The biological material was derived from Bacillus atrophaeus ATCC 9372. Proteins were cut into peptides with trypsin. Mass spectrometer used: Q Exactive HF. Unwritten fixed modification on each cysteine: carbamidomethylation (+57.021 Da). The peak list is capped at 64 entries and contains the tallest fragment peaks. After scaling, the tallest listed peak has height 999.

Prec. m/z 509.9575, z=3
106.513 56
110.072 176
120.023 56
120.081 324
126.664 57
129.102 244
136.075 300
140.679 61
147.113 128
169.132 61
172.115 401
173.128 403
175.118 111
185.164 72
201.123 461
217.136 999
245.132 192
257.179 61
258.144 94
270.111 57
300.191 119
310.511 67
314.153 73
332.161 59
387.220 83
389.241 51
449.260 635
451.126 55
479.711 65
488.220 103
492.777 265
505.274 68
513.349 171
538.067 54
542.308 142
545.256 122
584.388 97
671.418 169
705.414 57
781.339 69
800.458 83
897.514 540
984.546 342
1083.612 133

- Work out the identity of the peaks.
  217.136 a2+, 449.260 y8++, 897.514 y8+, 201.123 int. IS, 173.128 int. IS-CO, 984.546 y9+, 492.777 y9++, 245.132 b2+, 513.349 y4+, 671.418 y6+, 542.308 y10++, 1083.612 y10+, 300.191 int. SIV, 175.118 y1+, 584.388 y5+, 800.458 y7+, 387.220 int. SIVS, 314.153 b3-H2O+, 257.179 y4++, 332.161 b3+

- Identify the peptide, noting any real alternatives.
  MISIVSPESAPIKR, firm

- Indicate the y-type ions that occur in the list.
  y1, y4, y5, y6, y7, y8, y9 and y10.